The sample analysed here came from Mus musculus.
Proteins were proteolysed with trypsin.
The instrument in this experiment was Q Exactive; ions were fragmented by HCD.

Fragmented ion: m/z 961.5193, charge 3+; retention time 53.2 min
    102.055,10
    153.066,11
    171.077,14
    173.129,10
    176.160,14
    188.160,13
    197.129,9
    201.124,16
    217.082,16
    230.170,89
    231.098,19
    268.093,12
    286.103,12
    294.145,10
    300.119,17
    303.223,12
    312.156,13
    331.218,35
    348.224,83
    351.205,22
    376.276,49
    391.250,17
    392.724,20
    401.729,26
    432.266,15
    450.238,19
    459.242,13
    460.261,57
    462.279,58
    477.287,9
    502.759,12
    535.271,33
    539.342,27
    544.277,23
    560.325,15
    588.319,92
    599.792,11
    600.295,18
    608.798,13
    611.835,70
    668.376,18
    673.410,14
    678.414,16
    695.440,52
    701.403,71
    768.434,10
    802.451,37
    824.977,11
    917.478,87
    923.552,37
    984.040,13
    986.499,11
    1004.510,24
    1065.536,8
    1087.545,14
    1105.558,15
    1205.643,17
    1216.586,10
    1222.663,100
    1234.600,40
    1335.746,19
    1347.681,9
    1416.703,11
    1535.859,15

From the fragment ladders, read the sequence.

Precursor (3+) at m/z 961.5193: neutral mass 2881.536 Da.

y series, reading in from the C-terminus, initial value water plus a proton (19.018):
y1 376.276: +357.258 = K(+229.16)
y2 539.342: +163.066 = Y
y3 695.440: +156.098 = R
y5 923.552: +228.112 = a mass that would fit D + L/I, or E + V, or M + P
y ion 1222.663: +299.111 = a gap, not read here
y ion 1335.746: +113.083 = L/I
y ion 1535.859: +200.113 = a mass that would fit L/I + S, or T + V
Intact peptide (MH+) less the final y ion: 1346.68 = a gap, not read here

b series, reading in from the N-terminus, initial value a proton (1.007):
b1 331.218: +330.211 = T with the terminal +229.16
b2 460.261: +129.043 = E
b3 588.319: +128.058 = Q
b4 701.403: +113.084 = L/I
b5 802.451: +101.048 = T
b6 917.478: +115.027 = D
b7 1004.510: +87.032 = S
b8 1105.558: +101.048 = T
b9 1234.600: +129.042 = E
b10 1347.681: +113.081 = L/I

Partial sequence: (+229.16)-TEQLTDSTEL<200.113>L<299.111><228.112>RYK(+229.16). Mass does not tell L from I, so L stands for either.

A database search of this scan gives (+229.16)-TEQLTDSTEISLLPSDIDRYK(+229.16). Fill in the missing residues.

Gap 200.113 -> SL (200.116)
Gap 299.111 -> PSD (299.112)
Gap 228.112 -> ID (228.111)
Its calculated mass is 2881.533 Da, and the precursor gives 2881.536.

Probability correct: 99%
Peak annotations:
102.055 imm E
173.129 internal IS-CO
201.124 internal IS
217.082 internal TD
230.170 cleaved tag
231.098 internal TE
300.119 internal PSD
303.223 a(1)
331.218 b(1)
348.224 y(3)++
376.276 y(1)
432.266 a(2)
460.261 b(2)
462.279 y(5)++
539.342 y(2)
560.325 a(3)
588.319 b(3)
611.835 y(8)++
668.376 y(9)++
673.410 a(4)
678.414 y(3)-NH3
695.440 y(3)
701.403 b(4)
768.434 y(11)++
802.451 b(5)
824.977 y(12)++
917.478 b(6)
923.552 y(5)
986.499 b(7)-H2O
1004.510 b(7)
1087.545 b(8)-H2O
1105.558 b(8)
1205.643 y(8)-NH3
1216.586 b(9)-H2O
1222.663 y(8)
1234.600 b(9)
1335.746 y(9)
1347.681 b(10)
1416.703 b(11)-H2O
1535.859 y(11)